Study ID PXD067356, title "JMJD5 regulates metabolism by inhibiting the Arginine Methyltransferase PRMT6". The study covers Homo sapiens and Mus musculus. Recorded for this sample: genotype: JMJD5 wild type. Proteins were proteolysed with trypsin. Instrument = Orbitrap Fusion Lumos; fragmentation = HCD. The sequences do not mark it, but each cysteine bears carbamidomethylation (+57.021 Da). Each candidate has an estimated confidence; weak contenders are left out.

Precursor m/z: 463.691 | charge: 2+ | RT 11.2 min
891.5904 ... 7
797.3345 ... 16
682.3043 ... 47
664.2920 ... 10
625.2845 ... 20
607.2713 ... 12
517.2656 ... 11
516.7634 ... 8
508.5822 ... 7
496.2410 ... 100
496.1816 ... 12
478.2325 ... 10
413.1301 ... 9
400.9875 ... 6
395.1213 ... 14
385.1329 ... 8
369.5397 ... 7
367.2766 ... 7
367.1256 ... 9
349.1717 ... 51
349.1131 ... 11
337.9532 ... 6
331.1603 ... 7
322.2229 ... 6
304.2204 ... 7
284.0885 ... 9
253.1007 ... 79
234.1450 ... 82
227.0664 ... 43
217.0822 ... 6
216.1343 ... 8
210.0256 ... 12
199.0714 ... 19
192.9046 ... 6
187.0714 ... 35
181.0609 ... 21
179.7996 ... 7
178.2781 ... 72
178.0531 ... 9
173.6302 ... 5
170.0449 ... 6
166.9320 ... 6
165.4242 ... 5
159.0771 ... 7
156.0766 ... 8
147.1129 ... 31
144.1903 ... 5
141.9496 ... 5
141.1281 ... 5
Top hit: EDGEFDSK
Match confidence: 99%
Close rivals: none
PTMs: none
Theoretical neutral mass: 925.3665 Da
Explained intensity: 56%
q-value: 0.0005
Protein: BRCA1-associated RING domain protein 1 (BARD1, Q99728)
Position in protein: 225-232
Neutral mass: 925.367 Da
Peak annotations:
496.2410  y4
234.1450  y2
349.1717  y3
682.3043  y6
227.0664  b2-H2O
187.0714  int. GE
147.1129  y1
625.2845  y5
797.3345  y7
607.2713  y5-H2O
478.2325  y4-H2O
664.2920  y6-H2O
284.0885  b3-H2O
413.1301  b4-H2O
216.1343  y2-H2O
331.1603  y3-H2O
159.0771  int. GE-CO
217.0822  a2